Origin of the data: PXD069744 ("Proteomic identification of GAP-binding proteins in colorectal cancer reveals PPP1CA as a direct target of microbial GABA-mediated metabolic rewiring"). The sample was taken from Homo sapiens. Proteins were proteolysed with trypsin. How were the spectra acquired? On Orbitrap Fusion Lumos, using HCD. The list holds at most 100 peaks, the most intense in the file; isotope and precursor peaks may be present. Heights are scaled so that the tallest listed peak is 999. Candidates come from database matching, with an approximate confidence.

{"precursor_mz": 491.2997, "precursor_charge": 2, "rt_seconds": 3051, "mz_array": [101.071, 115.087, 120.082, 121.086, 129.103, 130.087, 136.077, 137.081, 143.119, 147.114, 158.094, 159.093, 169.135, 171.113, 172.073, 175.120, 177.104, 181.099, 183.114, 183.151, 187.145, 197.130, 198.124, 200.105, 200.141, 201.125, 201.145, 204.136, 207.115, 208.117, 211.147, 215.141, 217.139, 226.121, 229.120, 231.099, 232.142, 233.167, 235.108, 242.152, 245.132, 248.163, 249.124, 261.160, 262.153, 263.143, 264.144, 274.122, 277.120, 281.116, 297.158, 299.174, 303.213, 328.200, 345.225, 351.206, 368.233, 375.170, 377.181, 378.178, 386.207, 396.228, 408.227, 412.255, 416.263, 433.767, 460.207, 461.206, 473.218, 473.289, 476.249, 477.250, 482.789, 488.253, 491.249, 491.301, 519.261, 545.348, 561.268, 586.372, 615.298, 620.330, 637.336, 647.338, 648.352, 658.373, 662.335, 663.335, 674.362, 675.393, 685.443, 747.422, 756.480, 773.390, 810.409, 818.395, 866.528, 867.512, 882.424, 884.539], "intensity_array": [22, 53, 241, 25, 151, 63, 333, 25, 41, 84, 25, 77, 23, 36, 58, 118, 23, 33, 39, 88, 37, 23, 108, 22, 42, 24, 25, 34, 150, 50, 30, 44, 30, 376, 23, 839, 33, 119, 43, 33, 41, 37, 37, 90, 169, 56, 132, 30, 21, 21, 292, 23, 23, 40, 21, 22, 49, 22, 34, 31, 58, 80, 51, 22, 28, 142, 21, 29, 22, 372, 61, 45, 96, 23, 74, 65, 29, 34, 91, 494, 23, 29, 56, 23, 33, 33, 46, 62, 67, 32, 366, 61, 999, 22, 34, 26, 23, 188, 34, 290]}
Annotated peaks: 175.120 y1, 416.263 y3, 473.289 y4, 586.372 y5, 884.539 y8, 211.147 b2, 396.228 b4, 158.094 y1-NH3, 867.512 y8-NH3, 183.151 a2, 368.233 a4, 482.789 precursor-NH3^2, 491.301 precursor^2, 299.174 LQG internal, 101.071 immonium Q
Peptide candidates:
1. PLQGLGLQR (confidence 95%)
Modifications: none; Elemental formula: C43H76N14O12; Matched intensity: 22%; Cleavages seen: 6 of 8; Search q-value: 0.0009; Taxon: Homo sapiens; Observed mass: 980.585 Da